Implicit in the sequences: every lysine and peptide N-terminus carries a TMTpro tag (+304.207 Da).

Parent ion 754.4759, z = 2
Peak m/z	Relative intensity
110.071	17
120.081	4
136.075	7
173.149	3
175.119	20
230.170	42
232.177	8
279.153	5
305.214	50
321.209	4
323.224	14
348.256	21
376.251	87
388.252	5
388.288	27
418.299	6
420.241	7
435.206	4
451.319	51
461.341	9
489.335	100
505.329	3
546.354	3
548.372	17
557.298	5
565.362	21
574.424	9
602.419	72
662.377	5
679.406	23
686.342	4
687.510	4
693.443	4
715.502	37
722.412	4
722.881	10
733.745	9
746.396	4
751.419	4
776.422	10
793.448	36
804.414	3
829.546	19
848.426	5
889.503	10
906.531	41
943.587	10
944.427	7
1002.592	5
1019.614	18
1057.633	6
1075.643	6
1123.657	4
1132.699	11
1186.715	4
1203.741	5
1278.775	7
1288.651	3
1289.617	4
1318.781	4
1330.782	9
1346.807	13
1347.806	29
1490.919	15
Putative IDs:
1. ALILNNNK | 0.99
Modifications: only the fixed ones
Calculated monoisotopic mass: 1506.9379 Da
Error: -0.4 ppm
Backbone bonds with an ion: 7 of 7
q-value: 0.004
Organism: Mus musculus
Neutral mass: 1506.937 Da
Matched peaks: 305.214 is intact tag; 348.256 is a1; 376.251 is b1; 451.319 is y1; 461.341 is a2; 489.335 is b2; 565.362 is y2; 574.424 is a3; 602.419 is b3; 662.377 is y3-NH3; 679.406 is y3; 687.510 is a4; 715.502 is b4; 776.422 is y4-NH3; 793.448 is y4; 829.546 is b5; 889.503 is y5-NH3; 906.531 is y5; 943.587 is b6; 1002.592 is y6-NH3; 1019.614 is y6; 1057.633 is b7; 1132.699 is y7

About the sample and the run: Material from Mus musculus was analysed. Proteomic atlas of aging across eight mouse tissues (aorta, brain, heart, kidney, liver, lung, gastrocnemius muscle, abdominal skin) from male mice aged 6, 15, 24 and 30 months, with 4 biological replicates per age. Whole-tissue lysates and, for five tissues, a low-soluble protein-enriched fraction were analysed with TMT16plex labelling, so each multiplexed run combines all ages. Conditions of this sample: strain: C57BL/6J; genotype: wild type; mixed in run: ages 6, 15, 24 and 30 months. The proteins underwent trypsin digestion. Note that the instrument was Orbitrap Fusion Lumos.